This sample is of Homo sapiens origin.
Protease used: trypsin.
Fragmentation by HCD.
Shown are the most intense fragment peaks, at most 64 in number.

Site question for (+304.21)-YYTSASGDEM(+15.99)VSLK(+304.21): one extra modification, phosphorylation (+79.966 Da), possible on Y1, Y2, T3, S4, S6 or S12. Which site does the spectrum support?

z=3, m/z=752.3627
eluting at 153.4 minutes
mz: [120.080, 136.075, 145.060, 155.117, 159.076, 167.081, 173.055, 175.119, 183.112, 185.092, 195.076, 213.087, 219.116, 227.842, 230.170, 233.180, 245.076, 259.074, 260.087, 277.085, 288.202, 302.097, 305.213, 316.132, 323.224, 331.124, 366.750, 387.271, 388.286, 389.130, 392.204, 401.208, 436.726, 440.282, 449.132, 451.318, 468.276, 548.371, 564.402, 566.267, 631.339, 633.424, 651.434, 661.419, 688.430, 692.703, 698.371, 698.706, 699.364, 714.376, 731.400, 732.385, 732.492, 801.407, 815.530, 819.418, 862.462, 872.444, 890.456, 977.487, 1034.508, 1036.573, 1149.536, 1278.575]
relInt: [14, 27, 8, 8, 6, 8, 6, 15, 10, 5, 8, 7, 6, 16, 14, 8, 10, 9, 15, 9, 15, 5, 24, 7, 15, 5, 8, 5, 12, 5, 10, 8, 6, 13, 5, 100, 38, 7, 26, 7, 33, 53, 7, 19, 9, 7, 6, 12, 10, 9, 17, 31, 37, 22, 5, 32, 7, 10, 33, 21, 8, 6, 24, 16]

S12, not S6, is consistent with y3 at 731.400, b6 at 977.487 and b8 at 1149.536. The evidence from b4 at 819.418, b5 at 890.456 and b8 at 1149.536 fits S12 and not S4. The fragment evidence, b3 at 732.385, b4 at 819.418 and b5 at 890.456, agrees with S12 but not with T3. (+304.21)-YYTSASGDEM(+15.99)VS(+79.97)LK(+304.21), modified at S12.

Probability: 99%
Fragment annotation:
imm. Y	136.075
SG internal	145.060
SA internal	159.076
GD internal	173.055
DE internal	245.076
EM(+15.99)-H2O internal	259.074
SGD internal	260.087
EM(+15.99) internal	277.085
GDE internal	302.097
intact tag	305.213
ASGD internal	331.124
y4-H3PO4++	366.750
SGDE internal	389.130
a1	440.282
GDEM(+15.99) internal	449.132
y1	451.318
b1	468.276
y2	564.402
b2	631.339
y3-H3PO4	633.424
b3-H2O	714.376
y3	731.400
b3	732.385
y4-H3PO4	732.492
b4-H2O	801.407
b4	819.418
a5	862.462
b5-H2O	872.444
b5	890.456
b6	977.487
b7	1034.508
b8	1149.536
b9	1278.575